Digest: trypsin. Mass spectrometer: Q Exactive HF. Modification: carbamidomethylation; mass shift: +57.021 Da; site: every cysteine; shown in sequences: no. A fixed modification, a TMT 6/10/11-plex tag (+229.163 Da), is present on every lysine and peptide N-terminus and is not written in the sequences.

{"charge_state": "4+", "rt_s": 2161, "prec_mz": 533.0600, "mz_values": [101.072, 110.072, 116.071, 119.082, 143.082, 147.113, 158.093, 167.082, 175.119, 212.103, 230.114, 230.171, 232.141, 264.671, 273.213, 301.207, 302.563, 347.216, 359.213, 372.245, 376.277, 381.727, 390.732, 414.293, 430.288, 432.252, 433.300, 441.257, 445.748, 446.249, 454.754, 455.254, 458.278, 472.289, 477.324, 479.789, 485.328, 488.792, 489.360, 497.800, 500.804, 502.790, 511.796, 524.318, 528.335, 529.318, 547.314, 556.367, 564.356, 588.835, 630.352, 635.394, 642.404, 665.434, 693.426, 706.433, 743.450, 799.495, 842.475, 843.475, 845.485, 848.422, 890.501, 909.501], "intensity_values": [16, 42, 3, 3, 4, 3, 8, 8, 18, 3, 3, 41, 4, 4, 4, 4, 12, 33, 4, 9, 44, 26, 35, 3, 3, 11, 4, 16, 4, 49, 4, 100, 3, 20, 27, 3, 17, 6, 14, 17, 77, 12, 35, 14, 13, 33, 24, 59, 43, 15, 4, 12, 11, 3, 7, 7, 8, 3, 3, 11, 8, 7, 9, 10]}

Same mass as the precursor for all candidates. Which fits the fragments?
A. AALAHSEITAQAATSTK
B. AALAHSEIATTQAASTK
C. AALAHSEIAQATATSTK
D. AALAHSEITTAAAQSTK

B

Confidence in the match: 0.90
Labelled peaks:
455.25: b(7)++
556.37: b(4)
446.25: b(7)-H2O++
376.28: y(1)
564.36: y(3)
110.07: Imm-H
230.17: whole tag
390.73: b(6)++
511.80: b(8)++
347.22: b(5)++
477.32: y(2)
381.73: b(6)-H2O++
547.31: b(9)++
485.33: b(3)
101.07: Imm-Q
588.84: b(10)-H2O++
635.39: y(4)
502.79: b(8)-H2O++
909.50: b(7)
372.25: b(2)
693.43: b(5)
706.43: y(5)
301.21: b(1)
273.21: a(1)
143.08: int AA
230.11: int TQ
665.43: a(5)
212.10: int TQ-H2O